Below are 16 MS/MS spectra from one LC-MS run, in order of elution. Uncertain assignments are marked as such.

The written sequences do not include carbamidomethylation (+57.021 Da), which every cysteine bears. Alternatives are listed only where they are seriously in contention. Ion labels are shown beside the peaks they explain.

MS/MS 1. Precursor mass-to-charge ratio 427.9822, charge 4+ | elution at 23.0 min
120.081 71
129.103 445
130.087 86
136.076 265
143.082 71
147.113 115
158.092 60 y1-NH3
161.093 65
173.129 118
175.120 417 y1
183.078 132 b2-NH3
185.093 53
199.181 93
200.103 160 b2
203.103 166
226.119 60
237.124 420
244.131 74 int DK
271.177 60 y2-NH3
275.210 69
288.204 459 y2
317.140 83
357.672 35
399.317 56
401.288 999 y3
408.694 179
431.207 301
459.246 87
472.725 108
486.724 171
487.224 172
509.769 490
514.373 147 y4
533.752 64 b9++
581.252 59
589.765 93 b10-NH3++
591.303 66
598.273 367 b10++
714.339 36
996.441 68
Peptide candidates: {"AQDKEKHDNEILLR": 0.90}
Formula: C72H121N23O25 | Taxon: Nematostella vectensis | Measured neutral mass: 1707.900 Da

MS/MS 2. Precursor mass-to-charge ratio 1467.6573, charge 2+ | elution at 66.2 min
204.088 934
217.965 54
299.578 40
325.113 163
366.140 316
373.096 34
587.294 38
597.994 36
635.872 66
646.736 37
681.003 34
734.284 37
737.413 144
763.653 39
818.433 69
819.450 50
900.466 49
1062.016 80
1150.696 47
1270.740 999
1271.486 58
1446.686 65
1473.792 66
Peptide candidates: unassigned
Measured neutral mass: 2933.300 Da

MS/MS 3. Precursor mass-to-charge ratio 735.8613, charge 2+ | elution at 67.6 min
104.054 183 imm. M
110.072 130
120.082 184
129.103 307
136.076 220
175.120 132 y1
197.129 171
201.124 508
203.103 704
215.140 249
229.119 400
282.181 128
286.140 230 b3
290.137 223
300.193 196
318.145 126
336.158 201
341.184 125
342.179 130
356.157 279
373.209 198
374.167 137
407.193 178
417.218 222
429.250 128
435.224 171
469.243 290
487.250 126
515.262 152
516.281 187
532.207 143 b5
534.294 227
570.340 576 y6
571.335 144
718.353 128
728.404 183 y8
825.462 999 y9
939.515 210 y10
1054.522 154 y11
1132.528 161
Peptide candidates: {"IGDMDNPGTPAGGLR": 0.98}
Formula: C60H99N19O22S | Taxon: Nematostella vectensis | Measured neutral mass: 1469.708 Da

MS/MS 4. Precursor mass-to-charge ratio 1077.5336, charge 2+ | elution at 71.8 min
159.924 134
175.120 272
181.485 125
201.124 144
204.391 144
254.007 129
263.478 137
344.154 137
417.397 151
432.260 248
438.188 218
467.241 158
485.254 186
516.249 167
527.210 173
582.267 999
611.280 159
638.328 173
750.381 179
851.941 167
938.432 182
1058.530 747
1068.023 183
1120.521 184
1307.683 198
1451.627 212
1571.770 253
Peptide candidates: not identified
Measured neutral mass: 2153.053 Da

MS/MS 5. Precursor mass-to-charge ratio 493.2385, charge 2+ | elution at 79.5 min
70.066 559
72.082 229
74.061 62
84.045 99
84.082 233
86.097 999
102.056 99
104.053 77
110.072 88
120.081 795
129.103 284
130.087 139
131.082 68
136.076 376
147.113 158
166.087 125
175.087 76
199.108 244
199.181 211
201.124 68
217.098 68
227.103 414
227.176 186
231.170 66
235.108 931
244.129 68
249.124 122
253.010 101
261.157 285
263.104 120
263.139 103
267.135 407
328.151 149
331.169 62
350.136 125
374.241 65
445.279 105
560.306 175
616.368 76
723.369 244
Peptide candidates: unidentified
Measured neutral mass: 984.462 Da

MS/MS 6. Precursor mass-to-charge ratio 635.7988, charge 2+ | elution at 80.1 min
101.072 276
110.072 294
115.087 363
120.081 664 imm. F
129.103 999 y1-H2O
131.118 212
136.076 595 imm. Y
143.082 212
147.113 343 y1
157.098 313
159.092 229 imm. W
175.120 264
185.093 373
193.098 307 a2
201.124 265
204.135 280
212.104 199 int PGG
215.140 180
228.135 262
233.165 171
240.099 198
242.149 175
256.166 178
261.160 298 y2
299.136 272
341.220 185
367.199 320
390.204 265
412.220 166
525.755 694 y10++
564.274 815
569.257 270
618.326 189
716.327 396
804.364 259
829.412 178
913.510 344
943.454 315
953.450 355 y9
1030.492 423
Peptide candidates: {"GYPGGFWSSANK": 0.65, "another sequence or form": 0.35}
Measured neutral mass: 1269.583 Da

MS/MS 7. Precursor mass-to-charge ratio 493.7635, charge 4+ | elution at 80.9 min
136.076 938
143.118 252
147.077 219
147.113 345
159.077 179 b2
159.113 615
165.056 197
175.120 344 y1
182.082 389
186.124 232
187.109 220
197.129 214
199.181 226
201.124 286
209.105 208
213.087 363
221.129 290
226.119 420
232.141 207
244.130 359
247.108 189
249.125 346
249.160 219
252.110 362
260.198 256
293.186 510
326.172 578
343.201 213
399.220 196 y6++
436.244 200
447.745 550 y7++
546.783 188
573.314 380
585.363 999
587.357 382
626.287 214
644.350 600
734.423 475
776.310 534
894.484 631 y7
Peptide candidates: {"GTSVDGSLTFIPHEDLKR": 0.60, "another sequence or form": 0.40}
Measured neutral mass: 1971.025 Da

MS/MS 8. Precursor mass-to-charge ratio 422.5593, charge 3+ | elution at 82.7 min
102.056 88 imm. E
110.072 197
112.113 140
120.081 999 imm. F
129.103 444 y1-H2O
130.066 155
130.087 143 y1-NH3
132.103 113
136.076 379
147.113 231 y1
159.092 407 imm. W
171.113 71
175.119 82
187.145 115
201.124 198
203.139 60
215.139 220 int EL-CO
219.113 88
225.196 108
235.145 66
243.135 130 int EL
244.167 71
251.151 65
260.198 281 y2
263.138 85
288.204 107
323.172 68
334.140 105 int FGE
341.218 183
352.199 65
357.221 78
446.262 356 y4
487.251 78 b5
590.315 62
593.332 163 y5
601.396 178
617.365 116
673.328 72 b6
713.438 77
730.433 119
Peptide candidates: {"KVDGSWFGELK": 0.90}
Formula: C59H88N14O17 | Taxon: Nematostella vectensis | Measured neutral mass: 1264.656 Da

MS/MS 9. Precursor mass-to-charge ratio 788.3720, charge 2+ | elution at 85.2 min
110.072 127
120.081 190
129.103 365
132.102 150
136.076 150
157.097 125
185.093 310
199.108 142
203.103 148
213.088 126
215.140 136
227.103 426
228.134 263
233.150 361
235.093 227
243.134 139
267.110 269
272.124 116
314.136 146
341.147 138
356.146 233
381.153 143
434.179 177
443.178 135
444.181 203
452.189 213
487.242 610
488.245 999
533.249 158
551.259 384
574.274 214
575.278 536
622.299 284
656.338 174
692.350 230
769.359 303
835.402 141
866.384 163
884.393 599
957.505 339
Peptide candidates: no reliable match
Measured neutral mass: 1574.729 Da

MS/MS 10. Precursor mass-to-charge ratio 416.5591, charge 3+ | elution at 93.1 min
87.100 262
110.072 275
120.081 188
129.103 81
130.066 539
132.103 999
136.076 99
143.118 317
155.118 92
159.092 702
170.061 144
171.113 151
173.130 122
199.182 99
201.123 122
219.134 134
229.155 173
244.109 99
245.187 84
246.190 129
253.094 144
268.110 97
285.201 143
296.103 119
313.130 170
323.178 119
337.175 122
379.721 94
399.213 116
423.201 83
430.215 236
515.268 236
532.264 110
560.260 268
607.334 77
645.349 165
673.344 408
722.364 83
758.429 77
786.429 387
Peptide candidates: unknown
Measured neutral mass: 1246.655 Da

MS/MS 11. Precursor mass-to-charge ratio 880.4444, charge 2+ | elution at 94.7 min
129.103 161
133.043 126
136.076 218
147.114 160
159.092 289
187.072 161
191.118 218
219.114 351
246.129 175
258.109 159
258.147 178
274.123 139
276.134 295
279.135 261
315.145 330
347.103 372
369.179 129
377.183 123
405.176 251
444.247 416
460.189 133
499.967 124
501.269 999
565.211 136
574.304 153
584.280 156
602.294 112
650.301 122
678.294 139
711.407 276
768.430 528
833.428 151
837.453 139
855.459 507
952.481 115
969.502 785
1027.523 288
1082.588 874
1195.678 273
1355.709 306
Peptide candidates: unknown
Measured neutral mass: 1758.874 Da

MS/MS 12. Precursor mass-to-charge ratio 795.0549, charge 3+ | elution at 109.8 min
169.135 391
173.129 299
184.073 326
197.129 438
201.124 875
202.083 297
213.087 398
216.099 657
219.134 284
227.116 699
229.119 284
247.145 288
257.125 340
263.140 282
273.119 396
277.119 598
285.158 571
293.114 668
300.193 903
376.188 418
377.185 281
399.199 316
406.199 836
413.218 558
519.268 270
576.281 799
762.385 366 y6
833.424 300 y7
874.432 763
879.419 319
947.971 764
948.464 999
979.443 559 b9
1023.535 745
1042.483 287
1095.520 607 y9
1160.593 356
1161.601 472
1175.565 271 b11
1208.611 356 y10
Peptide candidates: {"EGKTDVYADPVLFDACINDIK": 0.90}
Formula: C105H163N25O36S | Taxon: Nematostella vectensis | Measured neutral mass: 2382.143 Da

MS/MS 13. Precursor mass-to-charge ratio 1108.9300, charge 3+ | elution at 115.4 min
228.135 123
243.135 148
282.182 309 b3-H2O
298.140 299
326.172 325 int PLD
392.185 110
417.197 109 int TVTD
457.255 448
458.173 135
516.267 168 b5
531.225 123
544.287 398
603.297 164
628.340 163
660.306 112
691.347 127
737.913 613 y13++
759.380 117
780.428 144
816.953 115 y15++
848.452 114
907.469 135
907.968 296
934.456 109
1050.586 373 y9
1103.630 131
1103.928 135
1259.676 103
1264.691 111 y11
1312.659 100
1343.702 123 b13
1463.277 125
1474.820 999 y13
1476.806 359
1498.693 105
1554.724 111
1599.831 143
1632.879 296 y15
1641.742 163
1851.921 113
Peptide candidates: {"VTVTDVSAIKDVDYSVGTPLDVTFEKGELVK": 0.60, "another sequence or form": 0.40}
Measured neutral mass: 3323.768 Da

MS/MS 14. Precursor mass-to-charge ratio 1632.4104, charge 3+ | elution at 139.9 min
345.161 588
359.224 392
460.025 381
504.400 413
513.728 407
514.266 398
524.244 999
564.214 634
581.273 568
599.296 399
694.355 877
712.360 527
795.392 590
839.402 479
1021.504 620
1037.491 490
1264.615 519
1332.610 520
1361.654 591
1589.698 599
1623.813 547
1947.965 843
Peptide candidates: not identified
Measured neutral mass: 4894.209 Da

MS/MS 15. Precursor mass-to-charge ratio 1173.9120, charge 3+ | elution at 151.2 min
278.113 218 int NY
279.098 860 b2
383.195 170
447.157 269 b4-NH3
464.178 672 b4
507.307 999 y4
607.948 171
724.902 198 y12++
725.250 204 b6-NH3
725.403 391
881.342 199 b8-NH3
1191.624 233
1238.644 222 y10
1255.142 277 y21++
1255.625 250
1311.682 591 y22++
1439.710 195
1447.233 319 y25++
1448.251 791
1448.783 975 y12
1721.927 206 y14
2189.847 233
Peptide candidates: {"YDANYDGVIQMSELAQCLPLEENFLVGFRK": 0.90}
Formula: C157H239N39O49S2 | Taxon: Nematostella vectensis | Measured neutral mass: 3518.714 Da

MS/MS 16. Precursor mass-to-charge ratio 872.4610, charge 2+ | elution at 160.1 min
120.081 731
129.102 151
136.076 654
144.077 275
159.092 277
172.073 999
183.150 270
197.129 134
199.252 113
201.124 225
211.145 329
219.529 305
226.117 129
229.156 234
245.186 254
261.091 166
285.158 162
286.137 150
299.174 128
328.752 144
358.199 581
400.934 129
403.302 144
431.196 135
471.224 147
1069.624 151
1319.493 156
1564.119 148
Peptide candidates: not identified
Measured neutral mass: 1742.907 Da

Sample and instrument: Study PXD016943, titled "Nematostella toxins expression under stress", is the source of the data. organism=Nematostella vectensis. The study asks how abiotic stress affects venom (toxin) production in the sea anemone Nematostella vectensis from populations along a latitudinal cline. For proteomics, female polyps from a Massachusetts and a North Carolina population were exposed to a combined stress (heat, salinity, UV) or kept at control conditions, and their proteomes were compared by label-free quantification, with control and stress samples run in pairs and technical triplicates. Recorded for this sample: material: whole polyps (3 females pooled); strain: North Carolina population; treatment: control (20 °C, normal conditions). Digestion: trypsin. MS/MS on Q Exactive, fragmentation by HCD.